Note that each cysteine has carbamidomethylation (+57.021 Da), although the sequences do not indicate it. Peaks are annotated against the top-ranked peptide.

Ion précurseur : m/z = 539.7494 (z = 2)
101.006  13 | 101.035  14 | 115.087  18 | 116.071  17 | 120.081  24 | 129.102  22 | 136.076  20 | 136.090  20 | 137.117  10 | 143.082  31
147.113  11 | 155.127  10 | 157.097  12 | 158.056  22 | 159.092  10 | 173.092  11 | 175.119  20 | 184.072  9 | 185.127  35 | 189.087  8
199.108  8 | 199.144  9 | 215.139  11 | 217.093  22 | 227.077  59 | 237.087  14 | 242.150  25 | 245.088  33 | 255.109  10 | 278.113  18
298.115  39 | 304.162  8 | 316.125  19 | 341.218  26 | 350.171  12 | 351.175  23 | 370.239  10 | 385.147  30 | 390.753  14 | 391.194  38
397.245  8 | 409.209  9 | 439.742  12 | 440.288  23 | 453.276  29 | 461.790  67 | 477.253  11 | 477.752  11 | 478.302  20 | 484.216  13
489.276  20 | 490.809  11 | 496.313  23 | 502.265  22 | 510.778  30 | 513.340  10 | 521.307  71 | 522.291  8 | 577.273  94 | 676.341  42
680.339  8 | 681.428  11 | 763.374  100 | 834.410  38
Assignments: 175.119 is y1 +R, 304.162 is y2 +E, 391.194 is y3 +S, 577.273 is y4 +W, 676.341 is y5 +V, 763.374 is y6 +S, 834.410 is y7 +A, 101.035 is b1 +[+43.0058]-G, 158.056 is b2 +G, 245.088 is b3 +S, 316.125 is b4 +A, 227.077 is b3-H2O, 298.115 is b4-H2O, 385.147 is b5-H2O, 484.216 is b6-H2O, 217.093 is a3, 159.092 is W immonium
Suggested sequence: [+43.0058]-GGSASVWSER [99%]
PTMs: carbamylation on the N-terminus
Theoretical neutral mass: 1077.4839 Da
Mass error: +0.3 ppm
Matched intensity: 41%
Cleavages seen: 9 of 9
Source protein: Aldehyde dehydrogenase family 16 member A1 (ALDH16A1, Q8IZ83)
Organism: Homo sapiens
Observed mass: 1077.484 Da
Order not shown by the fragments: none

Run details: This one is from Homo sapiens. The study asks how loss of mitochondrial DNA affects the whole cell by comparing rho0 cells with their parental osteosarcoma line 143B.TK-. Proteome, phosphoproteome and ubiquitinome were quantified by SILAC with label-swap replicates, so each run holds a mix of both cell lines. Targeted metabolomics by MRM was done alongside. Sample details: material: cells; strain: 143B.TK- and its rho0 derivative (mixed); method: SILAC labelling, Q Exactive; silac mix: rho0 cells versus parental 143B.TK- cells. Enzyme used for proteolysis: trypsin. Fragment ions were generated by HCD.